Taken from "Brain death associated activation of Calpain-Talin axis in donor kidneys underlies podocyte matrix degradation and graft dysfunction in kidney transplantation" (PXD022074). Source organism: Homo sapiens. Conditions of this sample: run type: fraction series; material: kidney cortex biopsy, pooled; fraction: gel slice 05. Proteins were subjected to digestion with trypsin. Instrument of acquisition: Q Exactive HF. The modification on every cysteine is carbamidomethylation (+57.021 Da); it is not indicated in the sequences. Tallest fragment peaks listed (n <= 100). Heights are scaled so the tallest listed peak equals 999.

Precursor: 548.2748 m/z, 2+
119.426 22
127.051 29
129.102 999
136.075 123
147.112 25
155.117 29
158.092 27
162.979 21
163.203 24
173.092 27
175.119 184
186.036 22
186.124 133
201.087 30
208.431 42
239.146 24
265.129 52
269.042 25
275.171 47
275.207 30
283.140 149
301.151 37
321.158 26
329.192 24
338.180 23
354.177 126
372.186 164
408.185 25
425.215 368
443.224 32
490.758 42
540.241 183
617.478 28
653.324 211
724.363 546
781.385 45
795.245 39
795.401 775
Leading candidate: N[+0.9840]GKAAIDSYR (firm)
Modifications: deamidation on N1; Mass error: -0.5 ppm; Share of listed intensity explained: 67%; Backbone bonds with an ion: 8 of 9; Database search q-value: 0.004; From protein: Tenascin (TNC, P24821); Protein positions: 915-924; Measured neutral mass: 1094.535 Da; Order taken from the database: G2-K3
Ions assigned: y7 795.401, y6 724.363, y3 425.215, y5 653.324, y1 175.119, y4 540.241, b4 372.186, b3-H2O 283.140, int(GK) 186.124, b4-H2O 354.177, imm(Y) 136.075, y9++ 490.758, b3 301.151, b5 443.224, y1-NH3 158.092, y2-NH3 321.158, y3-NH3 408.185, y2 338.180